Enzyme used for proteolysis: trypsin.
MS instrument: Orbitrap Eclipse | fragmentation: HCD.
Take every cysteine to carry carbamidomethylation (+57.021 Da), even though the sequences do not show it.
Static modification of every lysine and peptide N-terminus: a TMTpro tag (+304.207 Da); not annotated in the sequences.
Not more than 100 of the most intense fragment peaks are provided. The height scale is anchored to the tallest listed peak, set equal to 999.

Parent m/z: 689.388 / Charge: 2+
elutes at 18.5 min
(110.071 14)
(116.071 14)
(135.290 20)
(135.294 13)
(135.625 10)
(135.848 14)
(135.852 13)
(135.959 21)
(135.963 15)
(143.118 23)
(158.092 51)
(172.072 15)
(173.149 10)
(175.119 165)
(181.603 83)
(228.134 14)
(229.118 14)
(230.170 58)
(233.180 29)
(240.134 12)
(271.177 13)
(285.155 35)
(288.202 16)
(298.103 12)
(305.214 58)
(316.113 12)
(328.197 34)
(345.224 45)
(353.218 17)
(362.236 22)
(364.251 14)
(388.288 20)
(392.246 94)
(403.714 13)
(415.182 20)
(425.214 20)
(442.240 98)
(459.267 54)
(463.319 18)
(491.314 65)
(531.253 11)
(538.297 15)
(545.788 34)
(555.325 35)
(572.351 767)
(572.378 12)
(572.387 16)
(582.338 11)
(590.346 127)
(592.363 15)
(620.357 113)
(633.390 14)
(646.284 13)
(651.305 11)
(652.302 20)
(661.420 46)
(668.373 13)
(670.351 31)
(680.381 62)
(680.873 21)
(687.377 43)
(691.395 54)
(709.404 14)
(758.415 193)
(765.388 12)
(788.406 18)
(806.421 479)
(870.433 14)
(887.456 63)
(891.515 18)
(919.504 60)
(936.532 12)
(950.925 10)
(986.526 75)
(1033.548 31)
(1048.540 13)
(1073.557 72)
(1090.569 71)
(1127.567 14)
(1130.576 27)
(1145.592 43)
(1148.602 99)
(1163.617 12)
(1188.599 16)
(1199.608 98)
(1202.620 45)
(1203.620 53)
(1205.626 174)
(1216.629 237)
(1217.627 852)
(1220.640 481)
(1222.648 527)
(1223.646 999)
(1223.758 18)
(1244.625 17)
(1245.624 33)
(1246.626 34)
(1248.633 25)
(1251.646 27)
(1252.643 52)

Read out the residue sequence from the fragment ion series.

Precursor m/z 689.388, charge 2+, neutral mass 1376.761 Da.

The y series goes from the C-terminus, and its starting value is water plus a proton (19.018):
y1 175.119: +156.101 = R
y2 288.202: +113.083 = L/I
y3 345.224: +57.022 = G
y4 459.267: +114.043 = N
y5 572.351: +113.084 = L/I
y6 687.377: +115.026 = D
y7 758.415: +71.038 = A
y8 887.456: +129.041 = E
y9 986.526: +99.070 = V
Between the last y ion and the whole peptide (MH+): 391.24 = S with the terminal +304.21

b fragments, read from the N-terminus, starting with one proton (1.007):
b1 392.246: +391.239 = S with the terminal +304.21
b2 491.314: +99.068 = V
b3 620.357: +129.043 = E
b4 691.395: +71.038 = A
b5 806.421: +115.026 = D
b6 919.504: +113.083 = L/I
b7 1033.548: +114.044 = N
b8 1090.569: +57.021 = G
From the final b ion to the whole peptide (MH+ minus water): 269.19 = possibly L/I + R (order not shown)

SVEADINGLR, calculated mass 1376.758 Da, is the peptide that was matched. The steps do not tell L from I, so the letters chosen there are not shown by the ladders.

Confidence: confident
Marked peaks:
572.351,y5
806.421,b5
758.415,y7
175.119,y1
620.357,b3
442.240,y4-NH3
392.246,b1
986.526,y9
1090.569,b8
491.314,b2
887.456,y8
680.381,precursor-H2O++
919.504,b6
305.214,intact tag
691.395,b4
459.267,y4
158.092,y1-NH3
345.224,y3
687.377,y6
285.155,internal ING
555.325,y5-NH3
328.197,y3-NH3
1033.548,b7
670.351,y6-NH3
680.873,precursor-NH3++
415.182,internal VEAD
788.406,b5-H2O
891.515,a6
463.319,a2
288.202,y2
592.363,a3
364.251,a1
870.433,y8-NH3
271.177,y2-NH3
316.113,internal EAD
298.103,internal EAD-H2O